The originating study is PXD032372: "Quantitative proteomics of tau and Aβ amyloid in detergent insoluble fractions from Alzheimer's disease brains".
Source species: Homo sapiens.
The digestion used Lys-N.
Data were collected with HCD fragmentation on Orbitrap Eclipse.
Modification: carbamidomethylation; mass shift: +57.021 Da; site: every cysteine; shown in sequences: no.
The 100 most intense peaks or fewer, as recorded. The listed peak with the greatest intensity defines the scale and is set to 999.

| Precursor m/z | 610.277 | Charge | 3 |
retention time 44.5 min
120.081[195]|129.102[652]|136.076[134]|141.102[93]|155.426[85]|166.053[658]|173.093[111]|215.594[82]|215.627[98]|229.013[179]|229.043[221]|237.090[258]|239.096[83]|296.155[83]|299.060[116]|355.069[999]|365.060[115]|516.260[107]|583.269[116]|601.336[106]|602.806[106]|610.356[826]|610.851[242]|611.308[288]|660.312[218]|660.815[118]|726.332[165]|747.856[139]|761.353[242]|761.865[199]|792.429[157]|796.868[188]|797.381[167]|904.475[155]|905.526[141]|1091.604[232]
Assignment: KLAEQAERYDDMAAAM[+15.9949] (confidence 90%)
Modified residues: oxidation on M16
Theoretical neutral mass: 1827.8131 Da
Explained intensity: 25%
Cleavages seen: 5 of 15
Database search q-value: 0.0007
Source protein: 14-3-3 protein beta/alpha (YWHAB, P31946)
Protein's organism: Homo sapiens
Marked peaks:
- imm. Y, 136.076
- y1, 166.053
- y2-CH4SO, 173.093
- y2, 237.090
- b10^2+, 602.806
- b11^2+, 660.312
- b11^2+ isotope, 660.815
- b13^2+, 761.353
- b14^2+, 796.868